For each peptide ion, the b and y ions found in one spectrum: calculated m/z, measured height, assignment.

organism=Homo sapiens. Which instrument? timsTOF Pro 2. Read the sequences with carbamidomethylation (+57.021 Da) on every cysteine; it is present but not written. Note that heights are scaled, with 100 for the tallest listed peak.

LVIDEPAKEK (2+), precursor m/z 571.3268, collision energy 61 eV
213.160 16 b2
276.155 22 y2
404.250 46 y3
441.271 7 b4
475.287 38 y4
572.340 100 y5
667.366 23 b6
701.383 48 y6
738.403 17 b7
816.410 37 y7
866.498 8 b8
929.494 62 y8
1028.562 7 y9

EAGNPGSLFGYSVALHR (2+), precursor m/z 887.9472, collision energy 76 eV
175.119 27 y1
258.108 21 b3
312.178 67 y2
372.151 23 b4
425.262 13 y3
496.299 62 y4
595.367 26 y5
613.258 84 b7
682.399 87 y6
726.342 27 b8
845.463 44 y7
873.410 17 b9
902.484 74 y8
1049.553 50 y9
1162.637 15 y10
1249.669 28 y11
1279.595 31 b13
1306.690 26 y12
1350.632 20 b14
1403.743 100 y13
1517.786 22 y14
1574.807 6 y15

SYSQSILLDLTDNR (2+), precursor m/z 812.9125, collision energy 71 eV
175.119 31 y1
251.103 30 b2
289.162 90 y2
338.135 16 b3
404.189 16 y3
466.193 11 b4
505.237 27 y4
553.225 28 b5
618.321 56 y5
666.309 17 b6
733.348 57 y6
779.393 9 b7
846.432 69 y7
892.477 6 b8
959.516 100 y8
1007.504 7 b9
1072.600 52 y9
1159.632 34 y10
1287.690 11 y11
1374.722 14 y12

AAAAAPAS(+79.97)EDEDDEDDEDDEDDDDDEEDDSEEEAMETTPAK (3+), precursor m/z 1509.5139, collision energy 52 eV
143.081 53 b2
147.113 100 y1
214.119 28 b3
285.156 30 b4
315.203 50 y3
356.193 17 b5
416.250 29 y4
453.246 20 b6
517.298 23 y5
524.283 28 b7
646.341 35 y6
691.281 8 b8
777.381 49 y7
820.324 18 b9
841.341 17 y15++
848.418 25 y8
905.862 6 y16++
935.351 16 b10
977.461 20 y9
1064.393 8 b11
1106.503 31 y10
1179.420 3 b12
1235.546 14 y11
1294.447 11 b13
1315.464 19 y23++
1322.578 12 y12
1423.490 6 b14
1437.605 16 y13
1495.013 15 y26++
1538.517 16 b15
1552.526 15 y27++
1552.632 19 y14
1653.544 3 b16
1681.675 7 y15
1782.586 12 b17
1810.717 11 y16
1897.613 6 b18
1918.630 3 y33++
1925.744 8 y17

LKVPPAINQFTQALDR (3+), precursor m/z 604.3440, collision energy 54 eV
175.119 23 y1
242.186 50 b2
268.184 28 b5++
290.146 19 y2
341.255 59 b3
403.230 21 y3
438.307 23 b4
474.267 100 y4
602.326 24 y5
603.317 33 y10++
605.353 13 b11++
606.397 45 b6
687.362 46 y12++
703.373 64 y6
719.481 41 b7
735.889 23 y13++
785.423 22 y14++
833.524 5 b8
850.442 84 y7
961.583 29 b9
978.500 28 y8
1092.543 18 y9
1108.651 9 b10
1205.627 9 y10
1276.664 13 y11
1373.717 12 y12

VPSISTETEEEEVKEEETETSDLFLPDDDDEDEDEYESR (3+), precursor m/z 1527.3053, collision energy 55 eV
175.119 54 y1
262.151 33 y2
284.160 32 b3
391.194 12 y3
397.245 23 b4
484.277 42 b5
554.257 43 y4
585.324 32 b6
683.299 30 y5
714.367 38 b7
798.326 35 y6
815.415 25 b8
864.803 16 y14++
908.920 11 b16++
921.345 27 y15++
927.369 22 y7
944.457 24 b9
1023.966 32 b18++
1042.396 10 y8
1051.422 16 y17++
1073.500 5 b10
1171.439 44 y9
1202.542 16 b11
1240.040 25 b22++
1286.465 36 y10
1296.582 33 b23++
1331.585 6 b12
1370.116 20 b24++
1401.492 12 y11
1426.658 38 b25++
1430.653 24 b13
1516.519 11 y12
1558.748 34 b14
1590.212 21 b28++
1631.546 17 y13
1687.791 17 b15
1689.687 25 y28++
1728.599 100 y14
1816.833 16 b16
1841.683 36 y15
1883.251 18 y31++
1933.775 23 y32++
1945.876 5 b17
1949.308 21 b34++
1988.752 36 y16
1998.296 26 y33++

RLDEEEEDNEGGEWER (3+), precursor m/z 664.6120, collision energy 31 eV
175.119 100 y1
270.192 44 b2
304.162 51 y2
310.145 79 y4++
322.156 61 b5++
385.219 69 b3
490.241 55 y3
514.262 47 b4
619.283 31 y4
643.305 39 b5
676.305 15 y5
733.326 62 y6
772.347 80 b6
901.390 27 b7
976.412 29 y8
1016.417 20 b8
1091.439 41 y9
1130.460 23 b9
1220.481 8 y10